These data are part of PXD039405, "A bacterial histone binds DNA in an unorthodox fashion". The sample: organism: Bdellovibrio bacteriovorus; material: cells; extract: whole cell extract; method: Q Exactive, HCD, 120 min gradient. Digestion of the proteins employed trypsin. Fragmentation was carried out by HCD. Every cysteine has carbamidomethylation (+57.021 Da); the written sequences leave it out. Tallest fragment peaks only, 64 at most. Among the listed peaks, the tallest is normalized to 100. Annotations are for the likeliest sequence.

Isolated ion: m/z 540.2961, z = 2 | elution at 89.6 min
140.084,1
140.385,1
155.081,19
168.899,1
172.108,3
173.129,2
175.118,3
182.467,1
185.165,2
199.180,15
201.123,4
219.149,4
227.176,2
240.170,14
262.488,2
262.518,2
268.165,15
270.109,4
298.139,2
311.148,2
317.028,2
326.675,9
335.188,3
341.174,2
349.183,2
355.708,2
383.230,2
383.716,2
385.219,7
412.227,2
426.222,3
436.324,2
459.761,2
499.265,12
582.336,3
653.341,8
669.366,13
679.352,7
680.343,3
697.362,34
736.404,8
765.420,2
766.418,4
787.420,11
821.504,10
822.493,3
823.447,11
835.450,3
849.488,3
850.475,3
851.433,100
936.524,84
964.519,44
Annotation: internal PG at 155.081, a2 at 201.123, y3-H2O at 268.165, b6++ at 349.183, y4 at 383.230, b3 at 385.219, b8++ at 426.222, b4 at 499.265, a6 at 669.366, b6-H2O at 679.352, b6-NH3 at 680.343, b6 at 697.362, b8 at 851.433, a9 at 936.524, b9 at 964.519
ID: DLRNPTPGIP, 99%
Elemental formula: C47H78N14O15
Calculated mass: 1078.5771 Da
Mass error: +0.5 ppm
Backbone bonds with an ion: 5 of 9
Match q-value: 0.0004
Protein match: Type IV fimbrial subunit (pilA, D3K481)